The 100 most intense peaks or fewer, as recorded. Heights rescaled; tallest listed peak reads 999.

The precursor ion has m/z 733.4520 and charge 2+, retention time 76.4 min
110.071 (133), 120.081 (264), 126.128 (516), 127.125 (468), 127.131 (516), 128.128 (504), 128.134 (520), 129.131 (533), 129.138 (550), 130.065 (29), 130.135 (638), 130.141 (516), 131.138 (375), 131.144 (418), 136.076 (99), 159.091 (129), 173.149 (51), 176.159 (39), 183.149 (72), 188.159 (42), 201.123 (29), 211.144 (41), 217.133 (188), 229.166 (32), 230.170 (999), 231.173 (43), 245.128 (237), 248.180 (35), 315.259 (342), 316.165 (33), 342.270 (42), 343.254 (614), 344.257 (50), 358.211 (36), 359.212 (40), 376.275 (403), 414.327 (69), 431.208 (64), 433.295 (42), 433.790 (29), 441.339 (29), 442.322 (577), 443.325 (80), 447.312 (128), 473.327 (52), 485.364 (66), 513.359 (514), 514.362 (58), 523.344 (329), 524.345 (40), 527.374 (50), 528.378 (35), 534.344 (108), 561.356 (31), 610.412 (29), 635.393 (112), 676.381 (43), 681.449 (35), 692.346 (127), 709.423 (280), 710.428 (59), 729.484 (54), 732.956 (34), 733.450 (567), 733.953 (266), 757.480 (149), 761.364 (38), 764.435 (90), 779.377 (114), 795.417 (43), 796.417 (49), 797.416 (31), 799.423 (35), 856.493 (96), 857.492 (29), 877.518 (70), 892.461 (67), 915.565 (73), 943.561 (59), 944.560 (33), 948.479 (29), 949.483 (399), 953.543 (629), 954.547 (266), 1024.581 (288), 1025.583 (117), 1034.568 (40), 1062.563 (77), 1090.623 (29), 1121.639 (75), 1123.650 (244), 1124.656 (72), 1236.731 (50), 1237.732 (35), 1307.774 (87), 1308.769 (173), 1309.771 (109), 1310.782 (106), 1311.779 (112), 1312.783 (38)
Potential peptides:
1) [TMT6plex]-IVAPFWFK[TMT6plex], 99%
Modified residues: a TMT 6/10/11-plex tag on the N-terminus and a TMT 6/10/11-plex tag on K8
Elemental formula: C70[13C]8H114N12[15N]2O13
Precursor mass error: -0.3 ppm
Matched intensity: 80%
From protein: Enoyl-CoA delta isomerase 1, mitochondrial (Eci1, P42125)
Protein's organism: Mus musculus
Assigned peaks: imm. F = 120.081, reporter ion = 126.128, reporter ion = 127.125, reporter ion = 127.131, reporter ion = 128.128, reporter ion = 128.134, reporter ion = 129.131, reporter ion = 129.138, reporter ion = 130.135, reporter ion = 130.141, reporter ion = 131.138, reporter ion = 131.144, imm. W = 159.091, PF-CO internal = 217.133, tag ion = 230.170, tag ion isotope = 231.173, PF internal = 245.128, a1 = 315.259, APF internal = 316.165, b1 = 343.254, b1 isotope = 344.257, y1 = 376.275, a2 = 414.327, PFW internal = 431.208, b2 = 442.322, b2 isotope = 443.325, a3 = 485.364, b3 = 513.359, b3 isotope = 514.362, y2 = 523.344, y2 isotope = 524.345, b4 = 610.412, y3 = 709.423, y3 isotope = 710.428, a5 = 729.484, precursor(2+) = 733.450, precursor(2+) isotope = 733.953, b5 = 757.480, y4 = 856.493, y4 isotope = 857.492, a6 = 915.565, b6 = 943.561, b6 isotope = 944.560, y5 = 953.543, y5 isotope = 954.547, y6 = 1024.581, y6 isotope = 1025.583, b7 = 1090.623, y7 = 1123.650, y7 isotope = 1124.656

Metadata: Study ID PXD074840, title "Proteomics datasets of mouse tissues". The origin of the sample is Mus musculus. Sample details: strain: C57BL/6N; sex: male and female mixed in TMT set. Peptides were produced with trypsin as the protease. The spectra come from Orbitrap Exploris 240, and fragmentation was by HCD.